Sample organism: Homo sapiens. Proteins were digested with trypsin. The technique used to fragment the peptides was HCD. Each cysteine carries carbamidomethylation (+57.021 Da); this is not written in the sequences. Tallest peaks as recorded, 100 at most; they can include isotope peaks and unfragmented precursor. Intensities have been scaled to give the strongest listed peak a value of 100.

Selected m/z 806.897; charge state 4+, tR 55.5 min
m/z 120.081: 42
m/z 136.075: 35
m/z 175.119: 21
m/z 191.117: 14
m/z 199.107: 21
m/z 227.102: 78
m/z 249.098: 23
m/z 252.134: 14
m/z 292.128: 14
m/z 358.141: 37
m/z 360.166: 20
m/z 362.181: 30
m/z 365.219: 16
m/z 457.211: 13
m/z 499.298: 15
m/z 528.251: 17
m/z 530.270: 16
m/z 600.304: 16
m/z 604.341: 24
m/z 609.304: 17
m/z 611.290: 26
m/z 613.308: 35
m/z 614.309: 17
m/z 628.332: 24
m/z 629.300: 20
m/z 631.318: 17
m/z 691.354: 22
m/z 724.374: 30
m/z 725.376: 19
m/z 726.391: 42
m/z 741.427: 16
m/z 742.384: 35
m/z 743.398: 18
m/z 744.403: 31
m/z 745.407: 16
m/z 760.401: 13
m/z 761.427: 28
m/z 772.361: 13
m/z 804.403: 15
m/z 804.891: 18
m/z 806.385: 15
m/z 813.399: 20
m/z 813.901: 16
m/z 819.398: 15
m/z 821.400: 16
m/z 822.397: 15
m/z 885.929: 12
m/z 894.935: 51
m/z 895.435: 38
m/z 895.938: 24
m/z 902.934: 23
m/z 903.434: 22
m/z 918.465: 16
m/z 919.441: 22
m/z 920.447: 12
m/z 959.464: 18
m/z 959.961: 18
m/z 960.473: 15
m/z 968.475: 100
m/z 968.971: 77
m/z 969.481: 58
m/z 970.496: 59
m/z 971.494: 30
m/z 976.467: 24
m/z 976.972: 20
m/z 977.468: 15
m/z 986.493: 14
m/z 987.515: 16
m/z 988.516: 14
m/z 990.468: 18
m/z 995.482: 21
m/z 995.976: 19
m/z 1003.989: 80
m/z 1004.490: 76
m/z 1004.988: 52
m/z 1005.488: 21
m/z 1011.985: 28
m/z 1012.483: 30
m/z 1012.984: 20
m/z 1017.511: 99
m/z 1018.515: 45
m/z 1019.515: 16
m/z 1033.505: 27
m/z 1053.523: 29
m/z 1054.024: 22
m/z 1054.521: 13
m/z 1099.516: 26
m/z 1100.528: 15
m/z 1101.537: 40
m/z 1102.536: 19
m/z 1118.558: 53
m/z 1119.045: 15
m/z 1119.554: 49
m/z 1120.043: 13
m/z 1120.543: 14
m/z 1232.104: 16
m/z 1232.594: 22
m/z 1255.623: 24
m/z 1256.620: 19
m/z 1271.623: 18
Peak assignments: 175.119 [y1]; 691.354 [y6]; 819.398 [y7]; 1017.511 [y9]; 1255.623 [y11]; 813.399 [y14²⁺]; 894.935 [y15²⁺]; 968.475 [y16²⁺]; 1003.989 [y17²⁺]; 1119.045 [y19²⁺]; 1232.104 [y21²⁺]; 761.427 [b7]; 987.515 [b9]; 1118.558 [b10]; 1053.523 [b18²⁺]; 804.403 [y14-H2O²⁺]; 804.891 [y14-NH3²⁺]; 885.929 [y15-H2O²⁺]; 959.464 [y16-H2O²⁺]; 995.482 [y17-NH3²⁺]; 249.098 [b2-NH3]; 362.181 [b3-NH3]; 530.270 [b5-NH3]; 631.318 [b6-NH3]; 744.403 [b7-NH3]; 970.496 [b9-NH3]; 1101.537 [b10-NH3]; 600.304 [b11-H2O²⁺]; 1271.623 [b12-NH3]; 919.441 [b16-H2O²⁺]; 976.467 [b17-NH3²⁺]; 199.107 [TP internal]; 227.102 [PE internal]; 292.128 [YQ internal]; 358.141 [PEM internal]; 457.211 [PEMV internal]; 120.081 [imm(F)]; 136.075 [imm(Y)]; 745.407 [b7-NH3 iso1]; 813.901 [y14²⁺ iso1]; 895.435 [y15²⁺ iso1]; 895.938 [y15²⁺ iso2]; 959.961 [y16-H2O²⁺ iso1]; 968.971 [y16²⁺ iso1]; 969.481 [y16²⁺ iso2]; 971.494 [b9-NH3 iso1]; 976.972 [b17-NH3²⁺ iso1]; 977.468 [b17-NH3²⁺ iso2]; 988.516 [b9 iso1]; 995.976 [y17-NH3²⁺ iso1]; 1004.490 [y17²⁺ iso1]; 1004.988 [y17²⁺ iso2]; 1005.488 [y17²⁺ iso3]; 1018.515 [y9 iso1]; 1019.515 [y9 iso2]; 1054.024 [b18²⁺ iso1]; 1054.521 [b18²⁺ iso2]; 1102.536 [b10-NH3 iso1]; 1119.554 [y19²⁺ iso1]; 1256.620 [y11 iso1]
Peptide call: QHLPATLPEMVAFYQELHTPTQGQTMVR with an M+1 precursor
Estimated confidence: more likely than not
Alternatives: Q[Deamidated]HLPATLPEMVAFYQELHTPTQGQTMVR - less likely
Protein's organism: Homo sapiens
Precursor neutral mass: 3223.559 Da (M+1 peak)